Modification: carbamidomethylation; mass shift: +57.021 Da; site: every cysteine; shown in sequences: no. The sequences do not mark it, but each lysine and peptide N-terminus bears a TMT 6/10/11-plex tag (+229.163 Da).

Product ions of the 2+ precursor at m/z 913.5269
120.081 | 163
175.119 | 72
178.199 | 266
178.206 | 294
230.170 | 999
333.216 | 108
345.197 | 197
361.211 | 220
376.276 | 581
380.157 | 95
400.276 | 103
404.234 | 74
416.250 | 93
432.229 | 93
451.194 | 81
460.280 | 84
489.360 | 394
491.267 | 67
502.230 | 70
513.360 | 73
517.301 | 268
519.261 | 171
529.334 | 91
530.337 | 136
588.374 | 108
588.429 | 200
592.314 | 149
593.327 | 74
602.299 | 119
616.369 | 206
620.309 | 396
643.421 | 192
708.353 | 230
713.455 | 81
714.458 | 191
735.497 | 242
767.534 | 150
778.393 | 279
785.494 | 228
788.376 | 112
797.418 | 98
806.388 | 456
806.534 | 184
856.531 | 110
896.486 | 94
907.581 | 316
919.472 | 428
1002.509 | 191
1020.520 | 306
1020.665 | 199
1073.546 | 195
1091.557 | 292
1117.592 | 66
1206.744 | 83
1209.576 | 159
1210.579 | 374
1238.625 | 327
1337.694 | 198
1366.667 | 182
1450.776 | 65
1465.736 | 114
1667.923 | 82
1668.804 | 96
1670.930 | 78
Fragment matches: immonium F at 120.081 | tag ion at 230.170 | b1 at 345.197 | y1 at 376.276 | a2 at 404.234 | b2 at 432.229 | y2 at 489.360 | a3 at 491.267 | b3 at 519.261 | y3 at 588.429 | a4 at 592.314 | b4-H2O at 602.299 | b4 at 620.309 | y4 at 735.497 | a5 at 778.393 | b5-H2O at 788.376 | b5 at 806.388 | y5 at 806.534 | y6 at 907.581 | b6 at 919.472 | b7-H2O at 1002.509 | b7 at 1020.520 | y7 at 1020.665 | b8-H2O at 1073.546 | b8 at 1091.557 | y8 at 1206.744 | b9 at 1238.625 | b10 at 1337.694 | b11 at 1450.776
Peptide call: DSSTWLTAFVLK - firm, 99%
Modifications: only the fixed ones | Calculated mass: 1825.0391 Da | Precursor error: +0.1 ppm | Matched intensity: 60% | Bond coverage: 11 of 11 | Order not shown by the fragments: none

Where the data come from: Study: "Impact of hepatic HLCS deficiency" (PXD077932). Source species: Mus musculus. Recorded for this sample: run type: fraction series; material: liver; genotype: Hlcs floxed; time: 24 h fasted; tmt mix: eGFP-injected control and iCre-injected Hlcs liver knockout; fraction: 12. The digesting enzyme was trypsin. Precursors were fragmented using HCD; instrument: Orbitrap Fusion Lumos.